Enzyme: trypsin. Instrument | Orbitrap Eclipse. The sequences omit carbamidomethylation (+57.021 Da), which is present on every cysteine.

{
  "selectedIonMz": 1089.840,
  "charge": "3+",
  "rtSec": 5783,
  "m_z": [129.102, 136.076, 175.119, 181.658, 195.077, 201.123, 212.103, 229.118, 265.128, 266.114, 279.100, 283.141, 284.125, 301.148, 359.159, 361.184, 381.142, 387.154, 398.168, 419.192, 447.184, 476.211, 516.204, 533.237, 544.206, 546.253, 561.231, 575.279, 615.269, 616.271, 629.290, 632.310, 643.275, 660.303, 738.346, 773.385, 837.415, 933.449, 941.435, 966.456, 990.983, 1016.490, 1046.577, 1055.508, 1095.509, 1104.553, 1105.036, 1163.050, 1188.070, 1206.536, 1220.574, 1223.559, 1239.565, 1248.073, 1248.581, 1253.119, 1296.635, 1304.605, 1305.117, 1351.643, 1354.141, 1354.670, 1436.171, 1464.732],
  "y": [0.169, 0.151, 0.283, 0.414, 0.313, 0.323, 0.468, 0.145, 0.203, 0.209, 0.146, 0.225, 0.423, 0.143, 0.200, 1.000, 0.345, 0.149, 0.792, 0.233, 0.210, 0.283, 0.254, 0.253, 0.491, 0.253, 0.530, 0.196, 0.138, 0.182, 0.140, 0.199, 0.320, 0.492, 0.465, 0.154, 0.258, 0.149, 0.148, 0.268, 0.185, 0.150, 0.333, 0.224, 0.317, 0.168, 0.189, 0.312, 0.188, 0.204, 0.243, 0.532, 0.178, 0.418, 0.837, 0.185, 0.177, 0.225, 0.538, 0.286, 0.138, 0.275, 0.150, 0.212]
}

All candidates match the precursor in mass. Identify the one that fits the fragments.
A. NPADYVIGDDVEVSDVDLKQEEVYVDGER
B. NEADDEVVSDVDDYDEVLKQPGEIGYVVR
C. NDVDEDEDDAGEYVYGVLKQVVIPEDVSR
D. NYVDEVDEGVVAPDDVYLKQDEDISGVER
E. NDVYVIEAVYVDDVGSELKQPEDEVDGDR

NPADYVIGDDVEVSDVDLKQEEVYVDGER, choice A. b and y ions matched to peaks: 21 for A, 1 for B, 1 for C, 2 for D and 2 for E.

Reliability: 99%
What each peak is:
  361.184 y3
  1248.581 y22^2 M+1
  398.168 b4
  1305.117 y23^2 M+1
  1223.559 y10
  561.231 b5
  660.303 b6
  544.206 b5-17
  212.103 b2
  738.346 y6
  284.125 internal PAD
  1248.073 y22^2
  381.142 b4-17
  201.123 internal VE-28
  643.275 b6-17
  1095.509 y9
  195.077 b2-17
  1351.643 y11
  175.119 y1
  476.211 y4
  966.456 y8
  837.415 y7
  546.253 internal PADYV
  533.237 a5
  1304.605 y23^2
  283.141 b3
  1464.732 y12
  266.114 b3-17
  1206.536 y10-17
  265.128 b3-18
  632.310 a6
  575.279 y5
  1239.565 y22-17^2
  1104.553 y19^2
  773.385 b7
  136.076 imm Y
  387.154 internal QEE
  279.100 internal DY
  229.118 internal VE
  1354.141 y24^2